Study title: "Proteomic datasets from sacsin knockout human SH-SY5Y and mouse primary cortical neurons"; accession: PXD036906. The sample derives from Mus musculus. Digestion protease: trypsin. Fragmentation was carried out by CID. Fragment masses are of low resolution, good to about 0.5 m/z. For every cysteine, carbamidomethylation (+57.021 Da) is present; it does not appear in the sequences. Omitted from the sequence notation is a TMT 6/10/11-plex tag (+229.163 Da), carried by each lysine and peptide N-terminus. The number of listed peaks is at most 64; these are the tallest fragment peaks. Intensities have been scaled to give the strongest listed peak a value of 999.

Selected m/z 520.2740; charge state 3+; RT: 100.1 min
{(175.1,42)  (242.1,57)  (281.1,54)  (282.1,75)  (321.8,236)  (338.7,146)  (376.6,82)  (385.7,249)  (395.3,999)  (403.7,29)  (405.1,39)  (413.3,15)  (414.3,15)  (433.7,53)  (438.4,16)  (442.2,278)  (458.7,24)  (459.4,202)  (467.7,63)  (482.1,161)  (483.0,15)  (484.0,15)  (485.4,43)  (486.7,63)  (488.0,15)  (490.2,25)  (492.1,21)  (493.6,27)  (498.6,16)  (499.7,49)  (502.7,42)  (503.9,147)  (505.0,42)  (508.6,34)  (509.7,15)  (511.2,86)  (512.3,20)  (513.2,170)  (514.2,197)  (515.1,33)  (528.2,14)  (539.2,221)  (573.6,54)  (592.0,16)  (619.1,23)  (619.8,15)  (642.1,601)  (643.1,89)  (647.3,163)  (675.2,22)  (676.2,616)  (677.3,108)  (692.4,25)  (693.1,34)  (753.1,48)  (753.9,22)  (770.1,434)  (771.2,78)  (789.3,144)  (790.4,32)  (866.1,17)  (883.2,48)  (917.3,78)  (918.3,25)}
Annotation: 175.1: y1, 482.1: y3, 642.1: y4, 770.1: y5, 385.7: y5^2, 883.2: y6, 442.2: y6^2, 513.2: b3, 676.2: b4, 338.7: b4^2, 789.3: b5, 395.3: b5^2, 917.3: b6, 459.4: b6^2, 539.2: b7^2, 619.1: b8^2, 753.1: y5-17, 321.8: y2 or y4^2, 514.2: prec-18^3, 483.0: y3 iso1, 643.1: y4 iso1, 677.3: b4 iso1, 753.9: y5-17 iso1, 771.2: y5 iso1, 790.4: b5 iso1, 918.3: b6 iso1
Peptide candidates: {"AIVYLQCCFR": "very strong, 99%"}
Chemical formula: C67[13C]4H112N17[15N]O17S2
Cleavages seen: 7 of 9
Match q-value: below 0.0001
From protein: Unconventional myosin-Va (Myo5a, Q99104)
Position in protein: 888-897
Precursor neutral mass: 1557.800 Da
Order taken from the database: A1-V3